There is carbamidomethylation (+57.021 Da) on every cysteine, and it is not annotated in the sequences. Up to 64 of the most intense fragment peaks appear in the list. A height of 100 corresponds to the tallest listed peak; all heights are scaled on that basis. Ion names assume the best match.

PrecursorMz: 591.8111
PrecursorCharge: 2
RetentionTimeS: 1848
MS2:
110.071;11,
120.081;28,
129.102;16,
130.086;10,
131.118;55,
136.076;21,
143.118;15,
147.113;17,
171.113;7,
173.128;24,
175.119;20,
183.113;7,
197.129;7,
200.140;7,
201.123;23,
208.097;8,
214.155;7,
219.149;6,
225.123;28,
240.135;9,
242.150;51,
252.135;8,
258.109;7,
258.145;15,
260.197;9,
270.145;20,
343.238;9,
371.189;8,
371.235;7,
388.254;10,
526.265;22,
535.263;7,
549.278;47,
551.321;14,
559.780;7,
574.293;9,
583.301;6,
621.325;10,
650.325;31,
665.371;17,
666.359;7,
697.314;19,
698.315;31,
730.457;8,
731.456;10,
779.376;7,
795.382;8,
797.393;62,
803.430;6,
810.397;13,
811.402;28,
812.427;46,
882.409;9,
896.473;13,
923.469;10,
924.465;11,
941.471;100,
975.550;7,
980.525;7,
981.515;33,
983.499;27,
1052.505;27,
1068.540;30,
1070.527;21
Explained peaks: 147.113 y1 +K | 260.197 y2 +L | 388.254 y3 +Q | 551.321 y4 +Y | 665.371 y5 +N | 812.427 y6 +F | 941.471 y7 +E | 535.263 y8 2+ +Q | 242.150 b2 +LQ | 371.189 b3 +E | 795.382 b6 +FNY | 129.102 y1-H2O | 130.086 y1-NH3 | 371.235 y3-NH3 | 923.469 y7-H2O | 1052.505 y8-NH3 | 526.265 y8-H2O 2+ | 225.123 b2-NH3 | 214.155 a2 | 583.301 p-NH3 2+ | 120.081 imm F | 136.076 imm Y | 924.465 y7-H2O isotope
Potential peptides:
  LQEFNYQLK | 99%
Mods: none; Formula: C55H83N13O16; Precursor mass error: -0.4 ppm; Backbone bonds with an ion: 8 of 8; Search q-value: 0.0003; Neutral mass: 1181.608 Da; Order taken from the database: none

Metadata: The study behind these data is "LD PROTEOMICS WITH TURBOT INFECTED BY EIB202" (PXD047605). Source species: Scophthalmus maximus. Sample conditions: material: liver lipid droplets; time: 48 hours post-injection; treatment: PBS injection (control). The sample was digested using trypsin. Tandem mass spectra were obtained on Q Exactive HF by means of HCD fragmentation.